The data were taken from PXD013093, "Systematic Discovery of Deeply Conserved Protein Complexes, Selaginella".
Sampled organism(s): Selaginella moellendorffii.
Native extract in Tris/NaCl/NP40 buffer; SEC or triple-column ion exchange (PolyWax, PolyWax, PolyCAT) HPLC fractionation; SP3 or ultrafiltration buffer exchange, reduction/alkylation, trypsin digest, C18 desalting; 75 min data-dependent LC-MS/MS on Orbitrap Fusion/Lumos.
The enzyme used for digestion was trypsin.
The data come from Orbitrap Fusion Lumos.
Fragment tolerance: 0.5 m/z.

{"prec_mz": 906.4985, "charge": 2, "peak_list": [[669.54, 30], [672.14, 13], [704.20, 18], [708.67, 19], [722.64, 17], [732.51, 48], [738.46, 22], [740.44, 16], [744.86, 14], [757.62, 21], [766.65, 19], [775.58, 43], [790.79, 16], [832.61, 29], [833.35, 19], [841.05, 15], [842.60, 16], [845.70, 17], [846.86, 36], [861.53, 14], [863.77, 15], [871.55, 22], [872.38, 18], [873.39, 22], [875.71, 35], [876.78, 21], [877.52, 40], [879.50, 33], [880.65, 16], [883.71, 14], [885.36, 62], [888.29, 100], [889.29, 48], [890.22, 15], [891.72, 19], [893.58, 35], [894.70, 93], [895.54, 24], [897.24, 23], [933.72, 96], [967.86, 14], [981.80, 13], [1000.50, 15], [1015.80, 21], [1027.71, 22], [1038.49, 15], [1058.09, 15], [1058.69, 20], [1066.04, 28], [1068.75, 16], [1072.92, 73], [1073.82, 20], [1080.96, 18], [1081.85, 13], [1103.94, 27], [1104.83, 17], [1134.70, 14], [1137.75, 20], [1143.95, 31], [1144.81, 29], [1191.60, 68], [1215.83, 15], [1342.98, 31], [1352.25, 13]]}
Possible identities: {"LAADVQAAGGIITIDDLR": "90%"}
Calculated mass: 1810.9789 Da
Cleavages seen: 6 of 17
Neutral mass: 1810.982 Da
Fragment matches:
  669.54 b7
  672.14 y13++
  722.64 b8-H2O
  732.51 y6
  740.44 b8
  845.70 y7
  967.86 b11
  1015.80 y9
  1072.92 y10
  1073.82 y10 iso1
  1080.96 b12
  1081.85 b12 iso1
  1143.95 y11
  1342.98 y13